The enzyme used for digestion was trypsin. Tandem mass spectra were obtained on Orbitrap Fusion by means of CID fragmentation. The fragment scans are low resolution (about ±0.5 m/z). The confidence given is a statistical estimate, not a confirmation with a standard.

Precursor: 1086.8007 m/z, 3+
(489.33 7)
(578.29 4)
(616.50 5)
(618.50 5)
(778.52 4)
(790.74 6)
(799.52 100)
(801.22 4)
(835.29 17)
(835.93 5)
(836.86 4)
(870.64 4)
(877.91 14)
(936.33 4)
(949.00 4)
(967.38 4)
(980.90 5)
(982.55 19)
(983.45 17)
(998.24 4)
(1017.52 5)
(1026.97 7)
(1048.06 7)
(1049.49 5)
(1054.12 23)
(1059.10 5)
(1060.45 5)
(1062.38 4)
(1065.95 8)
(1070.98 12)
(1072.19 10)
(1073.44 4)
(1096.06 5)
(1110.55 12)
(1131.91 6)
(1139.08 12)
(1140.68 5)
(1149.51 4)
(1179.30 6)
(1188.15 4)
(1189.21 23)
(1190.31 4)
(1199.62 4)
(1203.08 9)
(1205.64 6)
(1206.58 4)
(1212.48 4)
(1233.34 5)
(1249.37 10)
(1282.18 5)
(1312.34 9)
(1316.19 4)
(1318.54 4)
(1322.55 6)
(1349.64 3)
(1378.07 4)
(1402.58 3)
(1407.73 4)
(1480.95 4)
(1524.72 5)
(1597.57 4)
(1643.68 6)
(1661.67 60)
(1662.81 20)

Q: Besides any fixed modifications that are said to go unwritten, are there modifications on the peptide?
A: Yes. Mods: acetylation on the N-terminus, phosphorylation on S10, carbamidomethylation on C21 and a TMT 6/10/11-plex tag on K24.

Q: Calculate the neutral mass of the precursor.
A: Applying (m/z − 1.00728) × 3 yields 3257.380 Da.

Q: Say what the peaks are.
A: 489.33 is y2 +LK[TMT6plex], 618.50 is y3 +E, 778.52 is y4 +C[Carbamidomethyl], 835.29 is y5 +G, 982.55 is y6 +F, 799.52 is y11++, 877.91 is y12++ +R, 1065.95 is y15++ +S[Phospho]PL, 1189.21 is y17++ +DM, 1661.67 is b13, 1139.08 is b18++, 1212.48 is b19++ +F, 1205.64 is y18-H3PO4++, 1054.12 is precursor-H3PO4+++, 1662.81 is b13 13C

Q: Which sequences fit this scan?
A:
- [Acetyl]-MEDSMDMDMS[Phospho]PLRPQNYLFGC[Carbamidomethyl]ELK[TMT6plex] [0.99]

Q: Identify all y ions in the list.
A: y2, y3, y4, y5, y6, y11, y12, y15 and y17.

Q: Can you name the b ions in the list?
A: b13, b18 and b19.

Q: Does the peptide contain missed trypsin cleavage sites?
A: No missed cleavages.